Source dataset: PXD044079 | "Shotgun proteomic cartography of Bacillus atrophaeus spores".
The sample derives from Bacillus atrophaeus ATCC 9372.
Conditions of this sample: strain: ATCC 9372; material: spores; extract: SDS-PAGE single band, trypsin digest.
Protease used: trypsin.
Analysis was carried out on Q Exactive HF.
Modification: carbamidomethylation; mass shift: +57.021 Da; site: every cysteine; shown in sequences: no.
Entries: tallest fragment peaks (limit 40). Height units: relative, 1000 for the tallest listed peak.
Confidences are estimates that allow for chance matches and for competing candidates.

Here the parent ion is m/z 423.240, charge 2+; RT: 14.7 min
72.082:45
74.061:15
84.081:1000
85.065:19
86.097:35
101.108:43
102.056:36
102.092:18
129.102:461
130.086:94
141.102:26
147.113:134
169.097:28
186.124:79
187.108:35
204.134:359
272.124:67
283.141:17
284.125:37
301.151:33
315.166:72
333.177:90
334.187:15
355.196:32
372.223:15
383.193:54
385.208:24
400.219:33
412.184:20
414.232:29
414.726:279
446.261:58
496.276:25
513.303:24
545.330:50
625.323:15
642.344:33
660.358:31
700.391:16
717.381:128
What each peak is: {"y1 +K": 147.113, "y2 +G": 204.134, "y3 +E": 333.177, "y4 +L": 446.261, "y5 +V": 545.330, "y6 +D": 660.358, "y7 +G": 717.381, "b2 +KG": 186.124, "b3 +D": 301.151, "b4 +V": 400.219, "b5 +L": 513.303, "b6 +E": 642.344, "y1-18": 129.102, "y1-17": 130.086, "y2-17": 187.108, "y3-18": 315.166, "b2-17": 169.097, "b3-18": 283.141, "b3-17": 284.125, "b4-17": 383.193, "b5-17": 496.276, "b6-17": 625.323, "a1": 101.108, "a4": 372.223, "p-18^2": 414.232, "p-17^2": 414.726, "int. GDV": 272.124, "int. GDVL": 385.208, "immonium V": 72.082, "immonium K-17": 84.081, "immonium L/I": 86.097, "immonium E": 102.056}
Peptide candidates:
1) KGDVLEGK (very high, 99%)
Monoisotopic mass: 844.4654 Da
Explained intensity: 96%
Bonds covered: 7 of 7
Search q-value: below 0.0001
From protein: 30S ribosomal protein S1 (rpsA, A0ABN3ZBF6)
Residues: 272-279
Species: Bacillus atrophaeus
Observed mass: 844.465 Da